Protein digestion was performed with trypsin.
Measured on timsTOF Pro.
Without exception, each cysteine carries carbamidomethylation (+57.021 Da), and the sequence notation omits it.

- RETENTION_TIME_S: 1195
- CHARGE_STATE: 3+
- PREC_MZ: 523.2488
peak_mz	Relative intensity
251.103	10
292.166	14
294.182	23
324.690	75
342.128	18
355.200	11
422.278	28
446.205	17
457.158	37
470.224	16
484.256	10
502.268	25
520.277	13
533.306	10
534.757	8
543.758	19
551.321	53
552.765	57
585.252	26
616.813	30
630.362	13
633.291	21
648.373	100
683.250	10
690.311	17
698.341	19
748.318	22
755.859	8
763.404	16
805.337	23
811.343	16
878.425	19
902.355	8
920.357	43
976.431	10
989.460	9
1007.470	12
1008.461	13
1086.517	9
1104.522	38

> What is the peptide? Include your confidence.
GDYKPEDDPEKFK
ID confidence: almost certain

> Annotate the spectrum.
| m/z | ion |
|---|---|
| 294.18 | y2 |
| 422.28 | y3 |
| 551.32 | y4 |
| 648.37 | y5 |
| 324.69 | y5²⁺ |
| 763.40 | y6 |
| 878.43 | y7 |
| 1007.47 | y8 |
| 1104.52 | y9 |
| 552.77 | y9²⁺ |
| 616.81 | y10²⁺ |
| 698.34 | y11²⁺ |
| 755.86 | y12²⁺ |
| 690.31 | b6 |
| 805.34 | b7 |
| 920.36 | b8 |
| 533.31 | y4-H2O |
| 630.36 | y5-H2O |
| 989.46 | y8-H2O |
| 1086.52 | y9-H2O |
| 543.76 | y9-H2O²⁺ |
| 446.21 | b4-H2O |
| 902.36 | b8-H2O |
| 292.17 | int YK |
| 342.13 | int PED |
| 355.20 | int KPE |
| 457.16 | int PEDD |
| 470.22 | int KPED |
| 502.27 | int PEKF |
| 683.25 | int PEDDPE |

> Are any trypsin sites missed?
1 in total, after K11.

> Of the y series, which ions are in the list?
y2, y3, y4, y5, y6, y7, y8, y9, y10, y11 and y12.

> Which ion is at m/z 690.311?
For m/z 690.311, the assignment is b6: the first 6 residues (GDYKPE), charge 1+.